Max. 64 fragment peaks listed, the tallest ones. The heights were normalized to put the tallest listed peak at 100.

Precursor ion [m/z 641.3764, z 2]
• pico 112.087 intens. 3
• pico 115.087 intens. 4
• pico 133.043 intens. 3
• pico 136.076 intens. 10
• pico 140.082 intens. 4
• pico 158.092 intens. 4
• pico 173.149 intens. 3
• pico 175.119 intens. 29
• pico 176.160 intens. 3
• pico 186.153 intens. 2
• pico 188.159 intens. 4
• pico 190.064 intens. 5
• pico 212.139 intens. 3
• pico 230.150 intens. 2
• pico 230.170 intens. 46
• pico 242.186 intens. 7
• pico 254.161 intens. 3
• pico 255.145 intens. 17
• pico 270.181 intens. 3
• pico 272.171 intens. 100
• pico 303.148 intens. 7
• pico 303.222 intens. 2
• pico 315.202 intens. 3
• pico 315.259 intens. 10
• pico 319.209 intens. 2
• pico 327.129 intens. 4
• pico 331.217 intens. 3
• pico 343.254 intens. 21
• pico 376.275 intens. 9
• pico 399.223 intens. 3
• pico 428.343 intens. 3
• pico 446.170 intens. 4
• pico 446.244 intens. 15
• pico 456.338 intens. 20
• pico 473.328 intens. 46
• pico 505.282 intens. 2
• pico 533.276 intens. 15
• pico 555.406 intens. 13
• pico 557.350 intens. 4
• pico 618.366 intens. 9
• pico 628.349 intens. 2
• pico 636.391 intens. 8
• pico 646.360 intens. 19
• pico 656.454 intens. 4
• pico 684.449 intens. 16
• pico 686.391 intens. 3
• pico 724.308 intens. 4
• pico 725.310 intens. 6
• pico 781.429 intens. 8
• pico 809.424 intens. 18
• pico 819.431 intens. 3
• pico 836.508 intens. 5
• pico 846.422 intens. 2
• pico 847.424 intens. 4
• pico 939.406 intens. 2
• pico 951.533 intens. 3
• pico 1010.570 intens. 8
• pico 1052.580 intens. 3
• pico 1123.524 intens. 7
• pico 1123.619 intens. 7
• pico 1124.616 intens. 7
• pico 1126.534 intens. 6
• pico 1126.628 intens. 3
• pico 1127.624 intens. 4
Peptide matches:
#1 (tmt)-TDSLYPK(tmt): probable
Precursor error: +0.0 ppm
Share of listed intensity explained: 37%
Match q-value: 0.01
Precursor neutral mass: 1280.738 Da
Peak annotations:
230.170 → cleaved tag
473.328 → y2
646.360 → b4
809.424 → b5
533.276 → b3
446.244 → b2
136.076 → Y immonium
618.366 → a4
376.275 → y1
781.429 → a5
636.391 → y3
836.508 → y5
331.217 → b1
951.533 → y6
628.349 → b4-18
505.282 → a3
303.222 → a1

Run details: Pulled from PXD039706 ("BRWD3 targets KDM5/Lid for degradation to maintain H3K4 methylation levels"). The material is from Drosophila melanogaster. Sample conditions: material: embryos; time: 18-24 h after egg laying; extract: anti-HA immunoprecipitation; mixed conditions: BRWD3-HA IP and Oregon-R control IP, 3 replicates each. Peptides were generated by digestion with trypsin. The peptide ions were fragmented by HCD; the mass spectrometer was Orbitrap Fusion.